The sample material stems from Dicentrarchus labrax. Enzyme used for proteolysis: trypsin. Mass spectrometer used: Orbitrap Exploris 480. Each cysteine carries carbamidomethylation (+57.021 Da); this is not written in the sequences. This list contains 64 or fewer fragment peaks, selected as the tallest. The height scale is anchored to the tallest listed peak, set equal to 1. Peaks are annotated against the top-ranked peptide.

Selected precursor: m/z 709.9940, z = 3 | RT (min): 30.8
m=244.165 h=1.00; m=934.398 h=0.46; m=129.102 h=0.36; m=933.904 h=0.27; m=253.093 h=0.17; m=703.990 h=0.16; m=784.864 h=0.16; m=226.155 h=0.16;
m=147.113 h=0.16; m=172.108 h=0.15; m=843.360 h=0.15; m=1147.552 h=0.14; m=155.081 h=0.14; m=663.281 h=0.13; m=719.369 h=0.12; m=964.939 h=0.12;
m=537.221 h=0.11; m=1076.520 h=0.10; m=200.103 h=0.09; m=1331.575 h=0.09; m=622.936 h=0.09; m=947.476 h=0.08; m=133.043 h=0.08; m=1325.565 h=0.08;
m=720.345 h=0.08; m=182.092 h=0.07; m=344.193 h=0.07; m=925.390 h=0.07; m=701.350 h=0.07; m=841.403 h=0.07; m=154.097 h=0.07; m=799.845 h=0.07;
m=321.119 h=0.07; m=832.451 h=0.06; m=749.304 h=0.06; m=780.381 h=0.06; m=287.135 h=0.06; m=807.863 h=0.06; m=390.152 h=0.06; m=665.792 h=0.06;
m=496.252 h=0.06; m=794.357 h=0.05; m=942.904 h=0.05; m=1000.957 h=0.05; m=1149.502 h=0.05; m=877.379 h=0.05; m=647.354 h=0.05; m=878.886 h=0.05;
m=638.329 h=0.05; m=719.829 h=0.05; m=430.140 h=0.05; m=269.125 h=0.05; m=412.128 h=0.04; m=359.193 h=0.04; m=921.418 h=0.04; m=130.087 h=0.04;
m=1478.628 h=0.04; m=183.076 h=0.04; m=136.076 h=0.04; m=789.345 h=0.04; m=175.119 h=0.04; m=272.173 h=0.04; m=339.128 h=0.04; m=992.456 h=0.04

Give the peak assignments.
y_1 +K (147.113), y_2 +P (244.165), y_3 +D (359.193), y_4 +H (496.252), y_6 +FH (780.381), y_8 +PD (992.456), y_13²⁺ (784.864), y_14²⁺ +L (841.403), y_15²⁺ +C (921.418), y_16²⁺ +S (964.939), b_2 +QA (200.103), b_3 +S (287.135), b_16²⁺ (942.904), y_1-H2O (129.102), y_1-NH3 (130.087), y_2-H2O (226.155), b_2-H2O (182.092), b_2-NH3 (183.076), b_3-H2O (269.125), b_4-NH3 (430.140), b_12-NH3 (1331.575), b_12-H2O²⁺ (665.792), b_13-NH3 (1478.628), b_14-H2O²⁺ (807.863), b_16-H2O²⁺ (933.904), b_16-NH3²⁺ (934.398), a_2 (172.108), prec-H2O³⁺ (703.990), HD internal (253.093), HHD internal (390.152), DFHH internal (537.221), PDFHHD internal (749.304), imm. C(cam) (133.043)

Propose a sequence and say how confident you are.
QASCLGFSREPDFHHDPK (near certain, 99%)

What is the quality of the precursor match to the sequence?
Referenced to the computed m/z of 709.9937, the error is +0.4 ppm.

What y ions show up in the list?
y1, y2, y3, y4, y6, y8, y13, y14, y15 and y16.